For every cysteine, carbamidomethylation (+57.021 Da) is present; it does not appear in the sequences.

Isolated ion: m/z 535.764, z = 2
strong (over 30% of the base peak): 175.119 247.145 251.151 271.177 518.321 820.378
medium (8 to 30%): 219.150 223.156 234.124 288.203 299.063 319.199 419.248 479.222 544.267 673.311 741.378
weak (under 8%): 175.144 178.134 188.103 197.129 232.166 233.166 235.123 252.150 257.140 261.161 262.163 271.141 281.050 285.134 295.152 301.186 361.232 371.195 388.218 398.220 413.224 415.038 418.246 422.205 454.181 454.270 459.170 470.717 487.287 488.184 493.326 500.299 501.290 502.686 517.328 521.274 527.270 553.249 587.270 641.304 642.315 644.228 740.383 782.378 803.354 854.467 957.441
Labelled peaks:
  175.119 y1
  413.224 y3
  544.267 y4
  673.311 y5
  820.378 y6
  957.441 y7
  479.222 y7^2
  251.151 b2
  398.220 b3
  295.152 y2-NH3
  803.354 y6-NH3
  223.156 a2
  257.140 int(HF-CO)
  285.134 int(HF)
Peptide call: LHFEMTHR
Estimated confidence: very strong, 99%
Not ruled out: none
Modified residues: none | Molecular formula: C47H71N15O12S | Calculated monoisotopic mass: 1069.5127 Da | Share of listed intensity explained: 49% | Protein: A-kinase anchor protein 3 isoform X1 (AKAP3, A0A8U0NL32) | Location: 107-114 | Neutral mass: 1069.513 Da

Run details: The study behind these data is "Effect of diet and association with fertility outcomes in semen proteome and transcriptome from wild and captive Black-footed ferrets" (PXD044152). The specimen is from Mustela nigripes. Sample conditions: material: semen (pooled by diet group); method: C18 nanoLC 60 min, Orbitrap Exploris 480, data-dependent acquisition. Enzyme: trypsin.